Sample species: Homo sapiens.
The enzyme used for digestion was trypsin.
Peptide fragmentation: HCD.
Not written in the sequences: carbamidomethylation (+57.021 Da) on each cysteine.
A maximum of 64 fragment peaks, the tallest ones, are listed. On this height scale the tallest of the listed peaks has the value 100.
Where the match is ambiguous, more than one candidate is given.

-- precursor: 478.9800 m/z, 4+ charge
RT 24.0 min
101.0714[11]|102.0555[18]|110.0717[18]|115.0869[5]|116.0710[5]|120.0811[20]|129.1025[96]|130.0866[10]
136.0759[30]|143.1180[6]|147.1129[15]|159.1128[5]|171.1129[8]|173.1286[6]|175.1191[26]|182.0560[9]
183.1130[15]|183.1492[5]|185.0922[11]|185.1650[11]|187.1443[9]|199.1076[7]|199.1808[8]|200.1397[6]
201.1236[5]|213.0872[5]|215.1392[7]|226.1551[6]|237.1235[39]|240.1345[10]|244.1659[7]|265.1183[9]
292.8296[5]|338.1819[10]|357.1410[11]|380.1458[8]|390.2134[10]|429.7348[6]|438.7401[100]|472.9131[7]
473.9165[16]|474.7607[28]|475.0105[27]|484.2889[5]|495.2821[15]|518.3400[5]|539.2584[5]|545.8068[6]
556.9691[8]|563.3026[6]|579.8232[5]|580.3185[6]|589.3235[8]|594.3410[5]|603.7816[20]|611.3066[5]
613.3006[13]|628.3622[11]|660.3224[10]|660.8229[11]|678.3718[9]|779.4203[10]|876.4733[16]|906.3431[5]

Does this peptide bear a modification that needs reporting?
Modifications to report: none.

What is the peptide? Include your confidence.
TYDPSGDSTLPTCSKKR
Estimated confidence: high, 90%
Close rivals: n/a

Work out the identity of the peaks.
136.0759 (immonium Y), 175.1191 (y1), 237.1235 (a2), 265.1183 (b2), 292.8296 (y7(3+)), 357.1410 (internal DPSG), 380.1458 (b3), 390.2134 (y6(2+)), 429.7348 (y7-H2O(2+)), 438.7401 (y7(2+)), 495.2821 (y8(2+)), 518.3400 (y4), 545.8068 (y9(2+)), 580.3185 (y10-H2O(2+)), 589.3235 (y10(2+)), 678.3718 (y5), 779.4203 (y6), 876.4733 (y7), 906.3431 (b9-H2O)